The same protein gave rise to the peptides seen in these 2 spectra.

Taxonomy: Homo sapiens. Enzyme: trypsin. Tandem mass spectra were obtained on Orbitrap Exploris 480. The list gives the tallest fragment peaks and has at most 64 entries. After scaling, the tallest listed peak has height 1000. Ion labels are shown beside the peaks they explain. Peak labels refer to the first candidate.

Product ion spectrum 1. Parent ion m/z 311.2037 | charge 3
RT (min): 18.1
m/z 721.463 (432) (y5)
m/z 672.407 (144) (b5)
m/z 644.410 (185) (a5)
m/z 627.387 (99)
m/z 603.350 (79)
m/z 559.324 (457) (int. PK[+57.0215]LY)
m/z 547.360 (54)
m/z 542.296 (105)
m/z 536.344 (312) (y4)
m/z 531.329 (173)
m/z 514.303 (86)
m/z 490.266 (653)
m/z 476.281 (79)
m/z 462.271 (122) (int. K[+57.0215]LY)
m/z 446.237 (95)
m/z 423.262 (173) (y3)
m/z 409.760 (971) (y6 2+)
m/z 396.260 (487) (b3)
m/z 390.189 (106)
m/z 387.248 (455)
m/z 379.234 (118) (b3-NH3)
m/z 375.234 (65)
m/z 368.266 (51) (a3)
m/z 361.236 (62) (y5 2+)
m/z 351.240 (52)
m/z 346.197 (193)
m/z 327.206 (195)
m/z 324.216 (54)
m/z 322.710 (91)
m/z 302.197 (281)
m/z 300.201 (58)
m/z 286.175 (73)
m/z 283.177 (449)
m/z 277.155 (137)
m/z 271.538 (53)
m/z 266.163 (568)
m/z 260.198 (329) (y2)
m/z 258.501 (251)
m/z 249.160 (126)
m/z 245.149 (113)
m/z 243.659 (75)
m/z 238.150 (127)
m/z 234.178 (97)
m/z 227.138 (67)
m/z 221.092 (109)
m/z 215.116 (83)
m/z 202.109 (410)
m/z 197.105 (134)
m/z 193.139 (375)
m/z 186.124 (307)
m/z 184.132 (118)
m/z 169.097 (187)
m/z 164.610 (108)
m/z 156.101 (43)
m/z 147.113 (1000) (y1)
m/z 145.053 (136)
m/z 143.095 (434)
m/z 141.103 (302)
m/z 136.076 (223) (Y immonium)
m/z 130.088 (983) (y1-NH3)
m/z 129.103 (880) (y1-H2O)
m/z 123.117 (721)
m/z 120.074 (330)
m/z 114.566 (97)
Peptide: LPK[+57.0215]LYLK
Assignment confidence: 90%
Alternatives: nothing close

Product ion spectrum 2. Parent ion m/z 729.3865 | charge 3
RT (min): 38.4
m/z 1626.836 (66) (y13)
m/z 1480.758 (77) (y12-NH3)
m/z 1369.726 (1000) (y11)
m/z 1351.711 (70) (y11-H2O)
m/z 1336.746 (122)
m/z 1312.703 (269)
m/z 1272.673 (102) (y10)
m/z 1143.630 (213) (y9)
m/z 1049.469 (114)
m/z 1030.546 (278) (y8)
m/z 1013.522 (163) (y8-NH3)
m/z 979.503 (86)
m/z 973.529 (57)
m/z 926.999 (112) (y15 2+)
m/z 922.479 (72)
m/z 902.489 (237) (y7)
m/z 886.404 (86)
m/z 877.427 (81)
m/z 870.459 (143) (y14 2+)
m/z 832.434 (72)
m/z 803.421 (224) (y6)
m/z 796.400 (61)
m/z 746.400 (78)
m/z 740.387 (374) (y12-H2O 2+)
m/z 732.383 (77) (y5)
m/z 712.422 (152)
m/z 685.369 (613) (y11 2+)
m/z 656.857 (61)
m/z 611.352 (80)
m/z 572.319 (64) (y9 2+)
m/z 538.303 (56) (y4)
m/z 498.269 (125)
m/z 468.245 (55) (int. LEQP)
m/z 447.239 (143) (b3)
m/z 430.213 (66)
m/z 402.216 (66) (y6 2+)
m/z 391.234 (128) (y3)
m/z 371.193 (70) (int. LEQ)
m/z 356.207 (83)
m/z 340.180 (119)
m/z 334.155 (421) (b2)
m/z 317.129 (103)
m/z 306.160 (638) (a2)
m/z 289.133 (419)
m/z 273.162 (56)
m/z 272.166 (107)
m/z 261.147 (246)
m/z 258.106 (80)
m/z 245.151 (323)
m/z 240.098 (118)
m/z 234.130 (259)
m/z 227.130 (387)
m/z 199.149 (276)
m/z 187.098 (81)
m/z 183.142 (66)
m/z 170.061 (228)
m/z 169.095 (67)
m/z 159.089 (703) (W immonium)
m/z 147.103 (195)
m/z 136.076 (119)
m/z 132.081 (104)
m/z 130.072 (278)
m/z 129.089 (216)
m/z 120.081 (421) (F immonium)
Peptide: WFLLEQPEIQVAH[+57.0215]FPFK
Assignment confidence: 90%
Alternatives: nothing close

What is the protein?
Alpha-2-antiplasmin (SERPINF2, P08697).

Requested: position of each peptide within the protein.
WFLLEQPEIQVAHFPFK (277-293), LPKLYLK (336-342).

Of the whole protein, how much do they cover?
The peptides include 24 of the 491 residues of the protein (5%).